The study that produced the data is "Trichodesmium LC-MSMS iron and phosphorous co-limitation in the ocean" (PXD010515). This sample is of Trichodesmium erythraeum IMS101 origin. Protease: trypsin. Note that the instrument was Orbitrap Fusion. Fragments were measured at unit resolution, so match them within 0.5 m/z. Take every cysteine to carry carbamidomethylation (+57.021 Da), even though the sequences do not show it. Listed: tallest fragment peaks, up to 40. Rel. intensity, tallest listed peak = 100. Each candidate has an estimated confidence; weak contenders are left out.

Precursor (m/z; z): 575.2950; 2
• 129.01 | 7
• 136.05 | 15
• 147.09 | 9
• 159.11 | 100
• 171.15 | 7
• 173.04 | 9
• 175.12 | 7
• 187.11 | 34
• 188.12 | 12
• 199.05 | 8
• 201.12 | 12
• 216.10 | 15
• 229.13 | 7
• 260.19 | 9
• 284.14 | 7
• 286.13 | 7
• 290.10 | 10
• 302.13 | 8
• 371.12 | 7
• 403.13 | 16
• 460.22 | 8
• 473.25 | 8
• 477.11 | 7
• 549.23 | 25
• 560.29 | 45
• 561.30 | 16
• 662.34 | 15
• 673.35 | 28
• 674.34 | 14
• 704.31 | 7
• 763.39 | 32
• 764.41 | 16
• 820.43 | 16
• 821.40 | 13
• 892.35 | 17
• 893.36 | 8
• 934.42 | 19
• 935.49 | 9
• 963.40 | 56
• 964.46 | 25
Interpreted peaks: y1 = 147.09; y2 = 260.19; y4 = 549.23; y5 = 662.34; y6 = 763.39; y7 = 892.35; y8 = 963.40; b2 = 187.11; y1-H2O = 129.01; y3-H2O = 371.12; y8-H2O^2 = 473.25; a2 = 159.11; a5 = 460.22; y6 M+1 = 764.41; y7 M+1 = 893.36; y8 M+1 = 964.46
Putative IDs:
1. SVAETLCELK (confidence 0.99)
PTMs: only the fixed ones
Calculated monoisotopic mass: 1148.5747 Da
Precursor mass error: +0.6 ppm
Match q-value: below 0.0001
Source protein: Uncharacterized protein (Tery_3159, Q10ZN7)
Position in protein: 43-52